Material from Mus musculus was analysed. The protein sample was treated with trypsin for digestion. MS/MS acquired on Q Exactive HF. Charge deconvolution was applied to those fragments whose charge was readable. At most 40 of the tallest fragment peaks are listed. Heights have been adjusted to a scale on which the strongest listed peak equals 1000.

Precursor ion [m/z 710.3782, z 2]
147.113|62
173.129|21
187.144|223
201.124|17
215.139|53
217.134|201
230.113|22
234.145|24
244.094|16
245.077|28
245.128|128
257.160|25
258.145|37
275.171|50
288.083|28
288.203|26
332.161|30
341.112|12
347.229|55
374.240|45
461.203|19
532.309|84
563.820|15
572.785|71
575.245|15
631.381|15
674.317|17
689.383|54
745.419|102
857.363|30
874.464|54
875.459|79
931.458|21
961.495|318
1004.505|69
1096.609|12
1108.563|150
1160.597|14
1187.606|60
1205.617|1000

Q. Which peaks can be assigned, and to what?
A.
y1: 147.113
a2: 187.144
b2: 215.139
PF-CO internal: 217.134
EN internal: 244.094
PF internal: 245.128
y2-H2O: 257.160
y2-NH3: 258.145
y2: 275.171
PFS internal: 332.161
y3: 374.240
PFSE internal: 461.203
y5: 532.309
PFSEN internal: 575.245
y6: 631.381
PFSENV internal: 674.317
y7: 745.419
y8: 874.464
y9: 961.495
y10: 1108.563
y11-H2O: 1187.606
y11: 1205.617

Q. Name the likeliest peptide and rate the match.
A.
* TLPFSENVSAVQK 0.99